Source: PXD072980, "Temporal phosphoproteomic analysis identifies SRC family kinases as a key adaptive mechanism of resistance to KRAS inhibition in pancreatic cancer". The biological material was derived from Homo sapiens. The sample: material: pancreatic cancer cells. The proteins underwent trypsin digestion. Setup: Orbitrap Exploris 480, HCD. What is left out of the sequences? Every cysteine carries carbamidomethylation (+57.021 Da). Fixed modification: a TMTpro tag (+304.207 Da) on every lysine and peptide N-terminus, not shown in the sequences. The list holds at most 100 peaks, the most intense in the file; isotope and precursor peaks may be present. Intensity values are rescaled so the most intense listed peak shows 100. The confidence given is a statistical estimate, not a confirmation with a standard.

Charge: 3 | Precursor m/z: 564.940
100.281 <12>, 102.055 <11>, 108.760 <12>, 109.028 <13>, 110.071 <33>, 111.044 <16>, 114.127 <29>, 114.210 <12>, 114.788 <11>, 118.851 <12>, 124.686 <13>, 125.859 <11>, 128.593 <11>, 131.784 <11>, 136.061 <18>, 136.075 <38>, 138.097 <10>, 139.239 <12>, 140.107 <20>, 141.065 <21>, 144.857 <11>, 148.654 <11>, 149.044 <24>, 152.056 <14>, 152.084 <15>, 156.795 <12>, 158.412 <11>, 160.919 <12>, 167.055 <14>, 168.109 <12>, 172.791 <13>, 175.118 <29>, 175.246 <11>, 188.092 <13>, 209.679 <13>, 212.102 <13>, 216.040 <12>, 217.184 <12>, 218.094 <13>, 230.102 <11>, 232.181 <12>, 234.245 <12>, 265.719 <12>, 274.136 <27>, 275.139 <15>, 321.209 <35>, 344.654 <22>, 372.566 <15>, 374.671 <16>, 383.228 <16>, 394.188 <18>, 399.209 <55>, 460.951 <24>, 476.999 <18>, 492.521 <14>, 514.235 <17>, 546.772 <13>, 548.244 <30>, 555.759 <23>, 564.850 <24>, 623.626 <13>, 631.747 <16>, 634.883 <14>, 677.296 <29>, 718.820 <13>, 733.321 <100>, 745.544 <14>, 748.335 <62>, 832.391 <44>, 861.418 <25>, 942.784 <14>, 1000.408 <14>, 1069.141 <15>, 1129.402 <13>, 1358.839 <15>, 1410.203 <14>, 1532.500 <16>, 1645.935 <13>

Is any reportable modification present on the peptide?
Yes - phosphorylation on Y1.

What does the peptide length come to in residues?
11 residues long.

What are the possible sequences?
Y(+79.97)ANVIAYDHSR (prob. 0.90); or Y(+79.97)GNIIAYDHSR (prob. 0.05)
The fragments do not clearly separate these candidates.

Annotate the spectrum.
immonium H 110.071, immonium Y 136.075, y1 175.118, immonium Y(ph) 216.040, y6(2+) 374.671, y3 399.209, y4 514.235, b1 548.244, y5 677.296, b3 733.321, y6 748.335, b4 832.391, y7 861.418

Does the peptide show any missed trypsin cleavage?
Missed sites: 0.